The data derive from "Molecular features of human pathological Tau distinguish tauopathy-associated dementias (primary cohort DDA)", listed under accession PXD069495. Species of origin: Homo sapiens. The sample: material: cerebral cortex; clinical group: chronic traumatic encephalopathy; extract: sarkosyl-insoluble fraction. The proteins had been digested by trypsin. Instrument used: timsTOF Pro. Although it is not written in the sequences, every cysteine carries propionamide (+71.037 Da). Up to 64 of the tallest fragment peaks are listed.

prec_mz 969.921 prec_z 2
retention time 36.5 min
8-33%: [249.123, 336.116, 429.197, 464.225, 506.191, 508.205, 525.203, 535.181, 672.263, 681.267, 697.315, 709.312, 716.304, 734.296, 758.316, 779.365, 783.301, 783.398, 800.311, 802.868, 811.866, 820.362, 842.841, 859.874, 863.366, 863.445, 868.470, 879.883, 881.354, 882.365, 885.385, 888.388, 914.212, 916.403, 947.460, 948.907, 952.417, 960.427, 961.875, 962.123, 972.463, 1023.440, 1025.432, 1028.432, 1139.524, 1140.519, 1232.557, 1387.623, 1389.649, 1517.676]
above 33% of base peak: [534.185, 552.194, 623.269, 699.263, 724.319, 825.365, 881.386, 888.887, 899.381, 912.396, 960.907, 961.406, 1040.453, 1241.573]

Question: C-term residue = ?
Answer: Histidine, symbol H.

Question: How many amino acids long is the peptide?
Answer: Number of residues: 17.

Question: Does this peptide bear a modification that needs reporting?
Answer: No modifications to list.

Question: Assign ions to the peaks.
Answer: 429.197: y(3) +CVH, 623.269: y(5) +GH, 724.319: y(6) +T, 825.365: y(7) +T, 912.396: y(8) +S, 1040.453: y(9) +Q, 1139.524: y(10) +V, 1387.623: y(12) +FT, 859.874: y(15)²⁺ +DSE, 888.388: y(16)²⁺ +G, 336.116: b(3) +YGD, 552.194: b(5) +SE, 699.263: b(6) +F, 800.311: b(7) +T, 899.381: b(8) +V, 842.841: b(15)²⁺, 1023.440: y(9)-NH3, 879.883: y(16)-NH3²⁺, 534.185: b(5)-H2O, 881.354: b(8)-H2O, 960.907: p-H2O²⁺, 961.406: p-NH3²⁺, 249.123: internal FT, 882.365: b(8)-H2O 13C, 888.887: y(16)²⁺ 13C, 1140.519: y(10) 13C

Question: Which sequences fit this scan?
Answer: YGDSEFTVQSTTGHCVH, probability 0.99

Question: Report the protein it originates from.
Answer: Heterogeneous nuclear ribonucleoprotein F (HNRNPF, P52597), residues 276 to 292.

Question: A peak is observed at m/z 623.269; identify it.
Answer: What appears at m/z 623.269 is y(5), namely the last 5 residues (GHCVH), charge 1+.